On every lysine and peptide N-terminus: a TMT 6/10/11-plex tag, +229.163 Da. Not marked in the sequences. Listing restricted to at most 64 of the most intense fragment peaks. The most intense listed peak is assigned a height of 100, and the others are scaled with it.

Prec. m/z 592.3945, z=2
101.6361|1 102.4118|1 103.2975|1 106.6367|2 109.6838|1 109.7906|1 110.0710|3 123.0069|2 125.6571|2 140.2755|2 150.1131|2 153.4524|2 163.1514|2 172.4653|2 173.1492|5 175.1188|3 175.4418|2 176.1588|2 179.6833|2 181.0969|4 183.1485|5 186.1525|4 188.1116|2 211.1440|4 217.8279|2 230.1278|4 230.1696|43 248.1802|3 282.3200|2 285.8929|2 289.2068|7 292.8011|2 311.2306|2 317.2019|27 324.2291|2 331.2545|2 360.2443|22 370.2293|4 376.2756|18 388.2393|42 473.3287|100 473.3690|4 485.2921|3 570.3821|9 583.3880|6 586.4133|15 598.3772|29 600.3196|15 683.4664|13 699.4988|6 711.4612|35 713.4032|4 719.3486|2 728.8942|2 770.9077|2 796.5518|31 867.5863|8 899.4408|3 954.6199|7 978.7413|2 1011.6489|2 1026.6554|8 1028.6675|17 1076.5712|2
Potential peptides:
1) SAPLLPK (confidence 0.99)
Mods: only the fixed ones
Calculated mass: 1182.7742 Da
Mass error: +0.2 ppm
Bond coverage: 6 of 6
Order taken from the database: none
Peak identities: PL-CO internal 183.1485 | PL internal 211.1440 | whole tag 230.1696 | a1 289.2068 | b1 317.2019 | PLL internal 324.2291 | a2 360.2443 | b2-H2O 370.2293 | y1 376.2756 | b2 388.2393 | y2 473.3287 | b3 485.2921 | a4 570.3821 | precursor-H2O^2 583.3880 | y3 586.4133 | b4 598.3772 | a5 683.4664 | y4 699.4988 | b5 711.4612 | y5 796.5518 | y6 867.5863

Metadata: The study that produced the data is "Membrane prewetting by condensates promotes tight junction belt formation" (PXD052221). This sample is of Canis lupus familiaris origin. Recorded for this sample: strain: MDCK-II. Digestion of the proteins employed trypsin. Analysis was carried out on Orbitrap Fusion Lumos.